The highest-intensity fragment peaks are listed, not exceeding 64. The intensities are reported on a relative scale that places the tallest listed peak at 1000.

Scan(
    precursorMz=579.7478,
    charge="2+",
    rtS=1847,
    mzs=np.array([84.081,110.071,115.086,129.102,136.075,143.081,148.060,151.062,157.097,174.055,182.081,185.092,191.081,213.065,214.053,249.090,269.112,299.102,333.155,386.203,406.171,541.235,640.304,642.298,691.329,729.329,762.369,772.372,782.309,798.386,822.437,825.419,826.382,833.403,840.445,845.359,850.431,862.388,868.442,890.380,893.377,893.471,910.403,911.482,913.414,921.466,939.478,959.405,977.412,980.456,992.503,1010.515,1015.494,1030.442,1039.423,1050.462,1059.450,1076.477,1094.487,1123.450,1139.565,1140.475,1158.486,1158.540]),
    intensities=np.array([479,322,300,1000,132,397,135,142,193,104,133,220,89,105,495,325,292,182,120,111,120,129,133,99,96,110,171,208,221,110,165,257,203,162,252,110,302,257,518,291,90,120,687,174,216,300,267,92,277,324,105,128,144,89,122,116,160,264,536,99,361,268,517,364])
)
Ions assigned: 182.081 -> y1 +Y; 269.112 -> y2 +S; 406.171 -> y3 +H; 782.309 -> y6 +DFN; 910.403 -> y7 +K; 249.090 -> b2 +TM(ox); 890.380 -> b7; 977.412 -> b8 +S; 893.377 -> y7-NH3; 1039.423 -> y8-H2O; 185.092 -> b2-CH4SO; 826.382 -> b7-CH4SO; 913.414 -> b8-CH4SO; 959.405 -> b8-H2O; 862.388 -> a7; 1158.486 -> p; 84.081 -> imm K-NH3; 110.071 -> imm H; 136.075 -> imm Y
Potential peptides:
1. TM(ox)KDFNHSY (0.99)
Theoretical neutral mass: 1157.4812 Da | Share of listed intensity explained: 33% | Bonds covered: 5 of 8 | Taxon: Homo sapiens | Observed mass: 1157.481 Da | Stretches of unproven order: T1-M2, D4-N6

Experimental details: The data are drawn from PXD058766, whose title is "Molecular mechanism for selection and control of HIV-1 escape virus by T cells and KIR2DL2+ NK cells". The study covers Homo sapiens and Human immunodeficiency virus 1. The study examines how HLA-C*12:02-restricted CD8+ T cells select an HIV-1 Pol escape mutant (PolV472A) and how KIR2DL2+ NK cells recognise cells infected with it. HLA class I immunopeptidomes were profiled from CD4.221-C*12:02 cells infected with wild-type NL4-3 or the PolV472A mutant virus, each sample split into odd and even HPLC fraction pools. The sample: strain: CD4.221-C*12:02; material: B lymphoblastoid cells; treatment: HIV-1 NL4-3 infection; genotype: virus wild type; time: 3 days post infection; extract: HLA class I peptides (W6/32 immunoprecipitation); fraction: odd fraction pool. Enzyme field: none; sample not digested. Spectrometer: Q Exactive HF.